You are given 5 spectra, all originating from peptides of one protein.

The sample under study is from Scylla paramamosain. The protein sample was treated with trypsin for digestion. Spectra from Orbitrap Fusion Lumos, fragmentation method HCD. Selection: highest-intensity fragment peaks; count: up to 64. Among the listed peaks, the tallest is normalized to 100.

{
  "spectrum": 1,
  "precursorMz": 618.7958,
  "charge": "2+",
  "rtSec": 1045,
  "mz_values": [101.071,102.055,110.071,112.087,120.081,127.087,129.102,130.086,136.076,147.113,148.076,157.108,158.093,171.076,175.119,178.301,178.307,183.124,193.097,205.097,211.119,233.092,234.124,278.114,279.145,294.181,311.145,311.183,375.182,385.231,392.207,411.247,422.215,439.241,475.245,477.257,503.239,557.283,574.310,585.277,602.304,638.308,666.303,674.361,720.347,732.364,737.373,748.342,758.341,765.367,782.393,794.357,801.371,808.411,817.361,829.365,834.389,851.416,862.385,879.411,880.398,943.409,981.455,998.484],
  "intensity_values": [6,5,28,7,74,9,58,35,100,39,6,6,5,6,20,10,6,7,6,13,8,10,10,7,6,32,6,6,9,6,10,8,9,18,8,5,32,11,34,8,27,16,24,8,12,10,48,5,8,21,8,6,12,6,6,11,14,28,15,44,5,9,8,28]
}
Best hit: RAM[Oxidation]QYYNFK, probability 0.99
Peak labels: {"imm. Q": 101.071, "imm. R-NH3": 112.087, "imm. F": 120.081, "y1-H2O": 129.102, "y1-NH3": 130.086, "imm. Y": 136.076, "y1": 147.113, "b2-NH3": 211.119, "y2": 294.181, "b3-CH4SO": 311.183, "b3": 375.182, "b4-CH4SO": 439.241, "a4": 475.245, "b4": 503.239, "b5-CH4SO": 602.304, "a5": 638.308, "b5": 666.303, "b6-CH4SO": 765.367, "a6": 801.371, "b6": 829.365, "b7-CH4SO": 879.411, "b7": 943.409}

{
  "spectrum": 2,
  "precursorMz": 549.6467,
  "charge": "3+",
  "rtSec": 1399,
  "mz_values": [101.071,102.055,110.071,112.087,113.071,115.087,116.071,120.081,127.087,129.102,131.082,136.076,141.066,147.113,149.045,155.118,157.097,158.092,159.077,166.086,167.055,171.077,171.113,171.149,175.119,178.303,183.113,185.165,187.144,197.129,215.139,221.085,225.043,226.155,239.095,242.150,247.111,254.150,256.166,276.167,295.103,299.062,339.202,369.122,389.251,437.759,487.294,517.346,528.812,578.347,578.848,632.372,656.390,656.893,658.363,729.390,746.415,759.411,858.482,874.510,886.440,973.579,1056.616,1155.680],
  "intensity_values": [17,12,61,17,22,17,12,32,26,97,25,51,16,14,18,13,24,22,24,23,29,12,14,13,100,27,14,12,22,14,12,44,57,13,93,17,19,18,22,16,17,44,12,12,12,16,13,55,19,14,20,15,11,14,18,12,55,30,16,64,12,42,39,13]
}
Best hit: GTLGVVM[Oxidation]VKNDKLTR, probability 0.99
Peak labels: {"imm. R-NH3": 112.087, "a2": 131.082, "b2-H2O": 141.066, "y1-NH3": 158.092, "b2": 159.077, "y1": 175.119, "b3-H2O": 254.150, "int GVV": 256.166, "y2": 276.167, "y3": 389.251, "y7^2": 437.759, "y8^2": 487.294, "y4": 517.346, "y5": 632.372, "y6-NH3": 729.390, "y6": 746.415, "y7": 874.510, "y8": 973.579, "y9-CH4SO": 1056.616, "y10-CH4SO": 1155.680}

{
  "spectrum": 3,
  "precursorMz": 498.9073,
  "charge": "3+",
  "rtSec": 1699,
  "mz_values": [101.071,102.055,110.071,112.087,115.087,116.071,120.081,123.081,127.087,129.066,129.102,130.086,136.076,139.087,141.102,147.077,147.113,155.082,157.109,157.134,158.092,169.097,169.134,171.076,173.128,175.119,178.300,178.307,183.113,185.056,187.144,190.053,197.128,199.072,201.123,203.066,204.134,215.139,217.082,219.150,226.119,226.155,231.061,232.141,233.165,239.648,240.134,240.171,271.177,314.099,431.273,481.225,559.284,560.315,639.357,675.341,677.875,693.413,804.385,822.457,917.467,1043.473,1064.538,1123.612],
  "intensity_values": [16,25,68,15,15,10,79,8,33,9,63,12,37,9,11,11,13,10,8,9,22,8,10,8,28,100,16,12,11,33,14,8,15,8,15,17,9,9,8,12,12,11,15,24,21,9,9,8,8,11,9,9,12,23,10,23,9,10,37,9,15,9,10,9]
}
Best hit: DDTVFLEDEQKR, probability 0.99
Peak labels: {"imm. Q": 101.071, "imm. E": 102.055, "imm. R-NH3": 112.087, "imm. F": 120.081, "y1-H2O": 157.109, "y1-NH3": 158.092, "y1": 175.119, "a2": 203.066, "b2": 231.061, "b3-H2O": 314.099, "y3": 431.273, "y4": 560.315, "y5": 675.341, "y6": 804.385, "y7": 917.467, "y8": 1064.538}

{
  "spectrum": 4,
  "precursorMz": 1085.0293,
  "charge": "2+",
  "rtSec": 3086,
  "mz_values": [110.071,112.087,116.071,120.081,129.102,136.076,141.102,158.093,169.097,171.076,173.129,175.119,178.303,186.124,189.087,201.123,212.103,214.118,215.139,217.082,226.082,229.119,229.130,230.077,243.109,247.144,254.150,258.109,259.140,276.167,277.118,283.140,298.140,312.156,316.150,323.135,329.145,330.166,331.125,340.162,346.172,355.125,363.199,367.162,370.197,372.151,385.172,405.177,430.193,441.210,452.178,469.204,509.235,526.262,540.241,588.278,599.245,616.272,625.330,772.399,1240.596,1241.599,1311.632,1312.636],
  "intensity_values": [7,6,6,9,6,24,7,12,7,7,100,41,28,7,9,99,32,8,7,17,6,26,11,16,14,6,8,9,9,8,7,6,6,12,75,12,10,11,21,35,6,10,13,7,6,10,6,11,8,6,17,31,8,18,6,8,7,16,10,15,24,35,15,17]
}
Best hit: SIDITDNVAPNQEFVYSTR, probability 0.99
Peak labels: {"imm. R-NH3": 112.087, "imm. F": 120.081, "imm. Y": 136.076, "int AP-CO": 141.102, "y1-NH3": 158.093, "int AP": 169.097, "int ST-H2O": 171.076, "a2": 173.129, "y1": 175.119, "int NV-CO": 186.124, "int ST": 189.087, "b2": 201.123, "int PN": 212.103, "int NV": 214.118, "int IT": 215.139, "int TD": 217.082, "int ID": 229.119, "int DN": 230.077, "int NQ": 243.109, "int FV": 247.144, "int QE": 258.109, "y2-NH3": 259.140, "y2": 276.167, "int EF": 277.118, "int APN": 283.140, "b3-H2O": 298.140, "int DIT-H2O": 312.156, "b3": 316.150, "int DNV": 329.145, "int DIT": 330.166, "int TDN": 331.125, "int PNQ": 340.162, "y3-NH3": 346.172, "y3": 363.199, "int NQE": 372.151, "int QEF": 405.177, "int TDNV": 430.193, "int PNQE": 469.204, "y4-NH3": 509.235, "y4": 526.262, "int PNQEF": 616.272, "y5": 625.330, "y6": 772.399, "y10": 1240.596, "y10 isotope": 1241.599, "y11": 1311.632, "y11 isotope": 1312.636}

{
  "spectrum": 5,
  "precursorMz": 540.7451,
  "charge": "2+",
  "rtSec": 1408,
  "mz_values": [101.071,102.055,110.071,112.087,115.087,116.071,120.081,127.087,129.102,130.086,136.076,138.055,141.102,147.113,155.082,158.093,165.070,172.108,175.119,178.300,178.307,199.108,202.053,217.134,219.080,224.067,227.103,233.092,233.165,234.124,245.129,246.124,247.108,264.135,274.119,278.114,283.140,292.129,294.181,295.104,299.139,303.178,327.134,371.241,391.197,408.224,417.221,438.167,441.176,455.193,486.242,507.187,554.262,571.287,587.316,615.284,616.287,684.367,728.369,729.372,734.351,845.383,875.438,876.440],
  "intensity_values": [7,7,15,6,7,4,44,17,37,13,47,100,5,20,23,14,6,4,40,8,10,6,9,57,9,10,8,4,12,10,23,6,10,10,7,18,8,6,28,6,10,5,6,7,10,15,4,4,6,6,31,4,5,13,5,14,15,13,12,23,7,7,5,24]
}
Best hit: AM[Oxidation]QYYNFK, probability 0.99
Peak labels: {"imm. Q": 101.071, "imm. F": 120.081, "y1-H2O": 129.102, "y1-NH3": 130.086, "imm. Y": 136.076, "y1": 147.113, "b2-CH4SO": 155.082, "b2": 219.080, "b3-CH4SO": 283.140, "y2": 294.181, "y3-NH3": 391.197, "y3": 408.224, "int YYN": 441.176, "int QYY": 455.193, "y4-NH3": 554.262, "y4": 571.287, "y5": 734.351, "y6-NH3": 845.383}

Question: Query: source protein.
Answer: protein-glutamine gamma-glutamyltransferase (O3P69_015979, A0AAW0T978).

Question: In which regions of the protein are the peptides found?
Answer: GTLGVVMVKNDKLTR (115-129), DDTVFLEDEQKR (197-208), RAMQYYNFK (523-531), AMQYYNFK (524-531), SIDITDNVAPNQEFVYSTR (698-716).

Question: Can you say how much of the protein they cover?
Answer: That is 55 of 751 residues, so 7%.